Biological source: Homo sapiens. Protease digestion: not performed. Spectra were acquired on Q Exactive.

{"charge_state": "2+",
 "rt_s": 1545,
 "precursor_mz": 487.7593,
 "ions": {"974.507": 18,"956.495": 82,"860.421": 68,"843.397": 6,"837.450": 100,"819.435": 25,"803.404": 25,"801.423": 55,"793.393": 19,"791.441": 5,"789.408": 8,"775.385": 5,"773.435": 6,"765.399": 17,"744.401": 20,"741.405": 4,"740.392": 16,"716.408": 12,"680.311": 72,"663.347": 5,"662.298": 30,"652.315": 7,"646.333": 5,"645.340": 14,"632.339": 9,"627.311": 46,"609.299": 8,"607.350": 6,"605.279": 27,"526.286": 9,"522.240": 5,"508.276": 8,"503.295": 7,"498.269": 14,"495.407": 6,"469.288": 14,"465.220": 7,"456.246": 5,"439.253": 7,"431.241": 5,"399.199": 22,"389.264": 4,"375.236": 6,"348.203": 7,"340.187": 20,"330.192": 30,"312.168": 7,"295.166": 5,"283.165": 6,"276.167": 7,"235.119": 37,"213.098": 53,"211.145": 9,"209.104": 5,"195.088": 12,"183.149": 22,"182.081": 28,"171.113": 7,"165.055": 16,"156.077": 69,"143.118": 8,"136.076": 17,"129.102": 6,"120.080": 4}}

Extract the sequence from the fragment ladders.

Precursor m/z 487.7593, charge 2+, neutral mass 973.504 Da.

y series (read from the C-terminus; start 19.018, water plus a proton):
y1 156.077: +137.059 = H
y2 213.098: +57.021 = G
y3 312.168: +99.070 = V
y4 399.199: +87.031 = S
y5 498.269: +99.070 = V
y6 627.311: +129.042 = E
y7 740.392: +113.081 = L/I
y8 837.450: +97.058 = P
How far from the last y ion to MH+? 137.06 = H

Stepping through the b ions from the N-terminus, beginning from a proton (1.007):
b2 235.119: +234.112 = a gap that may be A + Y, or F + S, or H + P (this step gives no order)
b3 348.203: +113.084 = L/I
b ion 663.347: +315.144 = a gap of unknown composition
b ion 819.435: +156.088 = a gap that may be R, or G + V (this step gives no order)
Beyond the last b ion, up to the whole peptide (MH+, less water): 137.07 = H

Match = HPIEVSVGH, mass (calc.) = 973.498 Da. Telling L from I takes more than these masses.

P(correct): 99%
Annotated peaks:
mz,ion
156.077,y1+
213.098,y2+
312.168,y3+
399.199,y4+
498.269,y5+
627.311,y6+
740.392,y7+
837.450,y8+
235.119,b2+
348.203,b3+
663.347,b6+
819.435,b8+
195.088,y2-H2O+
609.299,y6-H2O+
330.192,b3-H2O+
645.340,b6-H2O+
744.401,b7-H2O+
801.423,b8-H2O+
791.441,a8+
974.507,p+
183.149,internal-PI-CO
211.145,internal-PI
340.187,internal-PIE
439.253,internal-PIEV
526.286,internal-PIEVS